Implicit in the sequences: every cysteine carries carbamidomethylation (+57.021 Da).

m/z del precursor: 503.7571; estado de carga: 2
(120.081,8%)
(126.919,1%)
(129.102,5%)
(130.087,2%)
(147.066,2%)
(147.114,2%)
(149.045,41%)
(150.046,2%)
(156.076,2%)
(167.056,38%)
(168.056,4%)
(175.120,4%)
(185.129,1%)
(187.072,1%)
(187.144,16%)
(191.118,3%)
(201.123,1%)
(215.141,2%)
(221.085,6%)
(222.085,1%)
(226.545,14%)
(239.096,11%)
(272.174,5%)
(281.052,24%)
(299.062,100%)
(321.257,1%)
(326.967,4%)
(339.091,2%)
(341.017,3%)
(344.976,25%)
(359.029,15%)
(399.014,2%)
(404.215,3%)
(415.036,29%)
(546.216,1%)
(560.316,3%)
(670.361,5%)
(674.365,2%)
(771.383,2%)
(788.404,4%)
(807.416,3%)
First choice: FANNSAVQR
Est. probability: 0.90
Next best: nothing close
Modified residues: none | Formula: C42H67N15O14 | Theoretical neutral mass: 1005.4992 Da | Share of listed intensity explained: 6% | Cleavages seen: 4 of 8 | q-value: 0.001 | Protein match: Uncharacterized protein (FOMPIDRAFT_1113759, S8G1Q0) | Order taken from the database: F1-A2, S5-Q8
Assignments: 175.120 y1 +R; 560.316 y5; 674.365 y6 +N; 788.404 y7 +N; 771.383 y7-NH3; 191.118 a2; 120.081 imm. F

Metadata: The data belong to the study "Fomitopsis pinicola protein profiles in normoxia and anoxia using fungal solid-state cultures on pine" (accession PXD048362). Derived from Fomitopsis pinicola. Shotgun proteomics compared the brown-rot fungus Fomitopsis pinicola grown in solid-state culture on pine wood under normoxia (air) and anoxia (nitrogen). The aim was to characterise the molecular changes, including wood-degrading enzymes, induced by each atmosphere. Enzyme used for proteolysis: trypsin. Spectra from Orbitrap Exploris 480.